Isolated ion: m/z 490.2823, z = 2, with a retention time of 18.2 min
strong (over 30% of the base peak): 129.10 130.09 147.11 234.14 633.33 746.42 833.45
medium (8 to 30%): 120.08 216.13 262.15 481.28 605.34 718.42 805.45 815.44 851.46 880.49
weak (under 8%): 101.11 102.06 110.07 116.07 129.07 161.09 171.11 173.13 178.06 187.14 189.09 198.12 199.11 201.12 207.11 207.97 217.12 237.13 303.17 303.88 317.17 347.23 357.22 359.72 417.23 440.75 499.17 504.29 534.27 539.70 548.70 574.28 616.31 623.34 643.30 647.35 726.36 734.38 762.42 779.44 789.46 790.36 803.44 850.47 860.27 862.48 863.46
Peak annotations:
101.11: imm(K)
102.06: imm(E)
120.08: imm(F)
129.10: y1-H2O
130.09: y1-NH3
147.11: y1
173.13: a2
201.12: b2
216.13: y2-H2O
217.12: y2-NH3
234.14: y2
317.17: b5²⁺
347.23: y3
357.22: b3
417.23: b7²⁺
440.75: y7²⁺
481.28: precursor-H2O²⁺
504.29: b4
534.27: internal TRFE
605.34: a5
616.31: b5-NH3
623.34: y5
633.33: b5
718.42: a6
746.42: b6
762.42: y6-NH3
779.44: y6
805.45: a7
815.44: b7-H2O
833.45: b7
862.48: y7-H2O
863.46: y7-NH3
880.49: y7
Likeliest peptide: VTRFEISK
Match probability: 99%
Other contenders: none close
Modified residues: none
Molecular formula: C44H74N12O13
Bond coverage: 7 of 7
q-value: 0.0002
Source protein: Titin (TTN, Q8WZ42)
Position in protein: 24904-24911
Taxon: Homo sapiens
Measured neutral mass: 978.550 Da
Order not shown by the fragments: none

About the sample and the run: organism=Homo sapiens. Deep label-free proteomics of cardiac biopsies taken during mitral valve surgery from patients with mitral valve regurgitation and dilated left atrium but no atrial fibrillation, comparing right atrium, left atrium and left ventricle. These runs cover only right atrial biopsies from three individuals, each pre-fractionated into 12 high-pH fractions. The sample was digested using trypsin. MS/MS on Q Exactive, fragmentation by HCD.